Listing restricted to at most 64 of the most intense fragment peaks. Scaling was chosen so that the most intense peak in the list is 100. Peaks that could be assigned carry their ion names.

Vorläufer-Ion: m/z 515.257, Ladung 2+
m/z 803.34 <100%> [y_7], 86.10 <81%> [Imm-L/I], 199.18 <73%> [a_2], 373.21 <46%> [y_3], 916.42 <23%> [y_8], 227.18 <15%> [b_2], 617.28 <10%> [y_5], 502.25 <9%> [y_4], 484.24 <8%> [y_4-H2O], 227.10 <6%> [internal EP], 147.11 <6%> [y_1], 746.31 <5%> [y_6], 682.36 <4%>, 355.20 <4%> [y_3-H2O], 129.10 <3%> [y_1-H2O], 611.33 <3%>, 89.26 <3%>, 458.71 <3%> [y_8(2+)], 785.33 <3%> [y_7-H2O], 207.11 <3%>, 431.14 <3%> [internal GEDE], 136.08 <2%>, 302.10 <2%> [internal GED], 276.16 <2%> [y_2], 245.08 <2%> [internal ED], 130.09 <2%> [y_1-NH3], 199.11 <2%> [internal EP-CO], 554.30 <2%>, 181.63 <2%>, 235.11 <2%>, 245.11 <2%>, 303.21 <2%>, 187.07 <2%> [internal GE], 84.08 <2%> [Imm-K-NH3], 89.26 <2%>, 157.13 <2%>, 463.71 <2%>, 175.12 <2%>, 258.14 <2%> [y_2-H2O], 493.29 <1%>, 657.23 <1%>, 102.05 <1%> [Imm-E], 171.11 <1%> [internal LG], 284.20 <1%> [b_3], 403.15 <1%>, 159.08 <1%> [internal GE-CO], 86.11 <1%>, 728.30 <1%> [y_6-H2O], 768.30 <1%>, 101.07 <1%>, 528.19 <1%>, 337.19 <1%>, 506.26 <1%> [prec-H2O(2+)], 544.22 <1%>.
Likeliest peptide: LLGEDEPEK
Probability correct: 0.99
Elemental formula: C44H72N10O18 | Theoretical neutral mass: 1028.5026 Da | Backbone bonds with an ion: 8 of 8 | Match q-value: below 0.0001 | Precursor neutral mass: 1028.499 Da | Order not shown by the fragments: none

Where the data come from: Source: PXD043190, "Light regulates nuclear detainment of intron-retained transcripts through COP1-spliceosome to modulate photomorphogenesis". Taxonomy: Arabidopsis thaliana. Sample details: genotype: DCS2 overexpression (YFP tag); treatment: immunoprecipitation bait DCS2 (YFP tag). The digest was prepared with trypsin. Acquisition: HCD on Orbitrap Fusion.